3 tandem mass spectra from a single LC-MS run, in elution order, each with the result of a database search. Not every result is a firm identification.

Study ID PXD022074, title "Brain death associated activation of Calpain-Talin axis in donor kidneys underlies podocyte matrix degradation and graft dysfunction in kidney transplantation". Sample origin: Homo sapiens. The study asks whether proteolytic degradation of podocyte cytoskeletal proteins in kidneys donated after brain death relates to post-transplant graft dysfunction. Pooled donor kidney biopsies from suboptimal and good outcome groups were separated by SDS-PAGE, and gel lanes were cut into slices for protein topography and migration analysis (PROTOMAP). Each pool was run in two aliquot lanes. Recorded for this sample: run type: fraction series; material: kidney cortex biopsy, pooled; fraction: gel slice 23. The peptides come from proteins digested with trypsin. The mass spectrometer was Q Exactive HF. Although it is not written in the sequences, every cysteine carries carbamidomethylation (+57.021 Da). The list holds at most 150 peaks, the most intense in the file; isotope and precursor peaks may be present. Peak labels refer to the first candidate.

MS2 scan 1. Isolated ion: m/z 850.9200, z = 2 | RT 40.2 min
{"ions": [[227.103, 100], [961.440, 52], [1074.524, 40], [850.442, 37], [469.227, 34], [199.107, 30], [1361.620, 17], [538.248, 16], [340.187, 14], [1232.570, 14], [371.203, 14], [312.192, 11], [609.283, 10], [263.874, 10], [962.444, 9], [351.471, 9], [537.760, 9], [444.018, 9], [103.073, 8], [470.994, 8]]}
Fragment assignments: 371.20 -> y3 +HSK, 961.44 -> y9, 1074.52 -> y10 +I, 537.76 -> y10++, 1232.57 -> y12 +SA, 1361.62 -> y13 +E, 227.10 -> b2 +(+26)-EA, 340.19 -> b3 +I, 469.23 -> b4 +E, 538.25 -> b5-H2O, 609.28 -> b6-H2O, 199.11 -> a2, 312.19 -> a3, 962.44 -> y9 M+1
Ranked matches:
#1 (+26)-EAIESAIGGNAYQHSK: 0.40

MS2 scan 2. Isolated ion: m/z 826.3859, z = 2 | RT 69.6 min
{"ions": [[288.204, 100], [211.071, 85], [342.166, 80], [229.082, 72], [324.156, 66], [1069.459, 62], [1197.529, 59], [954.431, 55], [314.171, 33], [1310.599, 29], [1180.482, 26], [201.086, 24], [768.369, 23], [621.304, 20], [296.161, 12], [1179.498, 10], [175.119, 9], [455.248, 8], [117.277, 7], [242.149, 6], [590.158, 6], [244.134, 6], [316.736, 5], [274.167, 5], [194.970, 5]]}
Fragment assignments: 175.12 -> y1 +R, 288.20 -> y2 +L, 621.30 -> y5 +SMD, 768.37 -> y6 +F, 954.43 -> y8 +GE, 1069.46 -> y9 +D, 1197.53 -> y10 +Q, 1310.60 -> y11 +L, 229.08 -> b2 +(+26)-DS, 342.17 -> b3 +L, 455.25 -> b4 +L, 1179.50 -> y10-H2O, 1180.48 -> y10-NH3, 211.07 -> b2-H2O, 324.16 -> b3-H2O, 201.09 -> a2, 314.17 -> a3, 242.15 -> internal LQ
Ranked matches:
#1 (+26)-DSLLQDGEFSMDLR: 0.85
Calculated monoisotopic mass: 1650.7559 Da
Precursor mass error: +0.8 ppm
From protein: Profilin-1 (PFN1, P07737)

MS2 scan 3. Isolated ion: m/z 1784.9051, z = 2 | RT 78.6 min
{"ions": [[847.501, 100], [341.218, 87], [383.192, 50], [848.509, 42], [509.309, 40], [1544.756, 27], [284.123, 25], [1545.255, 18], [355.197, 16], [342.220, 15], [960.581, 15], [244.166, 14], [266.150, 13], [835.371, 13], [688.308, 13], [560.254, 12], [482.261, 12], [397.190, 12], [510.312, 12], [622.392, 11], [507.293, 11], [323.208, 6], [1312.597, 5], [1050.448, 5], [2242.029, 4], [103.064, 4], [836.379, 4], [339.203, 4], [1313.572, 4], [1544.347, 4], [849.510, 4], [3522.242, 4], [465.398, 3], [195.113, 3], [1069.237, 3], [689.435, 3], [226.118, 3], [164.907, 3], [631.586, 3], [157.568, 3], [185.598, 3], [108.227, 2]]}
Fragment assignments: 244.17 -> y2 +PK, 341.22 -> y3 +P, 509.31 -> y5 +PA, 622.39 -> y6 +L, 847.50 -> y8 +PQ, 960.58 -> y9 +I, 284.12 -> b3 +(+26)-AGE, 383.19 -> b4 +V, 482.26 -> b5 +V, 323.21 -> y3-H2O, 355.20 -> a4, 195.11 -> internal PP, 226.12 -> internal PQ, 266.15 -> internal PPA, 339.20 -> internal QIP, 397.19 -> internal PPAM, 507.29 -> internal PQLPA, 560.25 -> internal PPAMY, 688.31 -> internal PPAMYQ, 342.22 -> y3 M+1, 510.31 -> y5 M+1, 848.51 -> y8 M+1, 849.51 -> y8 M+2
Ranked matches:
#1 (+26)-AGEVVPPAMYQFSQYVCQQTGLQIPQLPAPPK: 0.40